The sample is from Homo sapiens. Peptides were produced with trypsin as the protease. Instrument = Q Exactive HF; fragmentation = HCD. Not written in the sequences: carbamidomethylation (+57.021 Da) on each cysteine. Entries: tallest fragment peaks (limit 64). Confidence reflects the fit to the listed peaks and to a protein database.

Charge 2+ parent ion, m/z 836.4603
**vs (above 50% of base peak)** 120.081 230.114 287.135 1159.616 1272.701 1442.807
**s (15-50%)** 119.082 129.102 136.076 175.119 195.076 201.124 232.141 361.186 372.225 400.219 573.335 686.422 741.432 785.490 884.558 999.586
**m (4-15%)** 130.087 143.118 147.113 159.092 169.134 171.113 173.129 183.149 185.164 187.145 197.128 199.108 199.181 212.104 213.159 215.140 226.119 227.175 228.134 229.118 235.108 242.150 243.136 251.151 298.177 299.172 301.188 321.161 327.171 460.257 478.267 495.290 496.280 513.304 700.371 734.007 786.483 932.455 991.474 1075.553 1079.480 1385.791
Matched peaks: {"143.118": "internal GL-CO", "171.113": "internal GL", "175.119": "y1+", "185.164": "internal VI-CO", "199.181": "internal LL-CO", "201.124": "internal VE-CO", "212.104": "b2-H2O+", "213.159": "internal VI", "227.175": "internal LL", "229.118": "internal VE", "230.114": "b2+", "232.141": "y2+", "287.135": "b3+", "299.172": "internal QGL", "361.186": "y3+", "372.225": "a4+", "400.219": "b4+", "460.257": "y4+", "495.290": "b5-H2O+", "496.280": "b5-NH3+", "513.304": "b5+", "573.335": "y5+", "686.422": "y6+", "785.490": "y7+", "884.558": "y8+", "999.586": "y9+", "1159.616": "y10+", "1272.701": "y11+", "1385.791": "y12+", "1442.807": "y13+"}
Peptide matches:
1) TQGLLCDVVILVEGR (0.99)
Mods: only the fixed ones
Theoretical neutral mass: 1670.9025 Da
Bond coverage: 13 of 14
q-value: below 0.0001
Source protein: Zinc finger and BTB domain-containing protein 7A (ZBTB7A, O95365)
Residues: 29-43
Species: Homo sapiens
Order not fixed by the main ion series: T1-Q2